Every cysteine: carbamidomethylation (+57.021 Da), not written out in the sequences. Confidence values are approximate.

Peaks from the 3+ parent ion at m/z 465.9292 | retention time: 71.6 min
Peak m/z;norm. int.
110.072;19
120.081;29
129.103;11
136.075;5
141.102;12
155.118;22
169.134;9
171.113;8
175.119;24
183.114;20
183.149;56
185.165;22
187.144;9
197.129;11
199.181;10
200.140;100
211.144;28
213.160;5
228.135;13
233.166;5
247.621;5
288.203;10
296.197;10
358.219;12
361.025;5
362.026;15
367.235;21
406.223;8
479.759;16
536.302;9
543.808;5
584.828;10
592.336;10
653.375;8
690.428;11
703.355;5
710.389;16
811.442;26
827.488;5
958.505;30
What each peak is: 175.119 = y1 +R, 653.375 = y5, 710.389 = y6 +G, 811.442 = y7 +T, 406.223 = y7²⁺, 958.505 = y8 +F, 479.759 = y8²⁺, 536.302 = y9²⁺ +L, 584.828 = y10²⁺ +P, 228.135 = b2 +NI, 200.140 = a2, 183.149 = IP-CO internal, 185.165 = LV-CO internal, 211.144 = IP internal, 213.160 = LV internal, 110.072 = H immonium, 120.081 = F immonium
Suggested sequence: NIPLFTGHELVR
Est. probability: 99%
Intensity explained: 64%
Backbone bonds with an ion: 7 of 11
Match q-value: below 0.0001
Source protein: Fumarate reductase/succinate dehydrogenase flavoprotein domain protein (Pden_3543, A1B7W9)
Residues: 231-242
Stretches of unproven order: N1-I2, H8-V11

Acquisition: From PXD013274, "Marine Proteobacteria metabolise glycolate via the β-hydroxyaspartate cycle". Sample origin: Paracoccus denitrificans PD1222. Experimental condition: strain: PD1222; material: cells; time: mid-exponential phase; extract: SDS lysate, tryptic peptides (SP3). Digestion of the proteins employed trypsin. MS/MS acquired on Q Exactive.